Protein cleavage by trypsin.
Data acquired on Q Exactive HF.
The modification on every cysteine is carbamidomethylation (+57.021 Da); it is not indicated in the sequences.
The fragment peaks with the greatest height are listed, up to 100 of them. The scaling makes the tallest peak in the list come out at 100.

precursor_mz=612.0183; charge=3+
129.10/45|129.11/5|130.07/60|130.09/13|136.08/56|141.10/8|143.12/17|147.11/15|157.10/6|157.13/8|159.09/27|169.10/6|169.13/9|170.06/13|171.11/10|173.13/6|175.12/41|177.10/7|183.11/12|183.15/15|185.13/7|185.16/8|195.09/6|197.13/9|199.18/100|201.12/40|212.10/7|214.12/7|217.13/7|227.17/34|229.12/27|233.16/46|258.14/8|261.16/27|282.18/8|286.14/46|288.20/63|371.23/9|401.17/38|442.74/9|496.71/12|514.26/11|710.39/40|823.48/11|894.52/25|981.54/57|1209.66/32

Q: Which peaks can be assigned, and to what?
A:
175.12 → y1 +R
288.20 → y2 +L
710.39 → y6
823.48 → y7 +L
894.52 → y8 +A
981.54 → y9 +S
1209.66 → y11 +DI
227.17 → b2 +II
199.18 → a2
286.14 → int IDG
401.17 → int DGID

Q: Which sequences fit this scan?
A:
- IIIDGIDISALGLHDLR 0.99

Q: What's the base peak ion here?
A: m/z 199.18 corresponds to a2, i.e. the first 2 residues (II), charge 1+, minus CO.

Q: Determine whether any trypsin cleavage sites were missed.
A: No site was missed.

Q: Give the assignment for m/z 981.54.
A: Peak m/z 981.54 -> y9: the last 9 residues (SALGLHDLR), charge 1+.